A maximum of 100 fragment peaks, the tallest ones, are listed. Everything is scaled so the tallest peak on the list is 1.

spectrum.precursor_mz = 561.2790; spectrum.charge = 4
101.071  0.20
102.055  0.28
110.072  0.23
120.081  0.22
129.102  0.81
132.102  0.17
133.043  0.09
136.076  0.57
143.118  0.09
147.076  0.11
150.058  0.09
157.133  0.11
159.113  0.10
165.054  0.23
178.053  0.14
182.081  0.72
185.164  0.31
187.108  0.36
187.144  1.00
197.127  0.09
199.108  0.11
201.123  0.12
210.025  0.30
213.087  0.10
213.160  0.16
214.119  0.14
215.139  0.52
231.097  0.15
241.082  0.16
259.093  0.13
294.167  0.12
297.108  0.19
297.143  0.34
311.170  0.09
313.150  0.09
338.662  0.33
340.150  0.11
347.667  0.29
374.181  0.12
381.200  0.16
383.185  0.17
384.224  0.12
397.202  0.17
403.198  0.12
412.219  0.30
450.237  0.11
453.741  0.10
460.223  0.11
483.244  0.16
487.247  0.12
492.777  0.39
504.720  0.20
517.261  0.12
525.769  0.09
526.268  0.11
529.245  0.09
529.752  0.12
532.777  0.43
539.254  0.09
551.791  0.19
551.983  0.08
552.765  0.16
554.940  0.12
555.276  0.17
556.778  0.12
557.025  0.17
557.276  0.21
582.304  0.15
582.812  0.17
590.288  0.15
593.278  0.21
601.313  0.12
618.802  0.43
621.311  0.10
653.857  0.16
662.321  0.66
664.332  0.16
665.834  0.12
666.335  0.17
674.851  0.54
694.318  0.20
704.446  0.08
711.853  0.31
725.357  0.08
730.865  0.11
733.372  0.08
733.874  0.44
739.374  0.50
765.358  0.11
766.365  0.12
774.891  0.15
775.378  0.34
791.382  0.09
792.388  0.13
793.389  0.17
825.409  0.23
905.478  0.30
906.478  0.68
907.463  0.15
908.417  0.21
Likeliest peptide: RHSPDTAEGQLKEDREARF
Match confidence: 99%
Alternatives: -
Elemental formula: C93H148N32O33; Theoretical neutral mass: 2241.0887 Da; Mass error: -0.8 ppm; Explained intensity: 30%; Protein match: Rapamycin-insensitive companion of mTOR (RICTOR, Q6R327); Position in protein: 263-281; Taxon: Homo sapiens; Residues whose order the peaks leave open: R1-H2, P4-D5, G9-L11, K12-E13, D14-F19
Fragment assignments: 793.39: y6, 397.20: y6^2, 525.77: y8^2, 674.85: y11^2, 450.24: y11^3, 739.37: y12^2, 774.89: y13^2, 825.41: y14^2, 621.31: y16^3, 294.17: b2, 381.20: b3, 593.28: b5, 297.14: b5^2, 694.32: b6, 347.67: b6^2, 765.36: b7, 383.19: b7^2, 725.36: b13^2, 775.38: y6-H2O, 517.26: y8-NH3^2, 666.34: y11-NH3^2, 730.87: y12-NH3^2, 338.66: b6-H2O^2, 374.18: b7-H2O^2, 556.78: parent-H2O^4, 557.03: parent-NH3^4, 101.07: imm. Q, 102.06: imm. E, 110.07: imm. H, 120.08: imm. F, 526.27: y8^2 M+1, 557.28: parent-NH3^4 M+1

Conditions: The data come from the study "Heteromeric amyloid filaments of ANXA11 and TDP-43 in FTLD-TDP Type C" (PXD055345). Species sampled: Homo sapiens. Sample details: material: prefrontal cortex, sarkosyl-insoluble filament extract; clinical group: FTLD-TDP type C; extract: sarkosyl-insoluble, chymotrypsin digest; fraction: 1. The protease here was chymotrypsin. Mass spectrometer Q Exactive Plus, fragmentation HCD.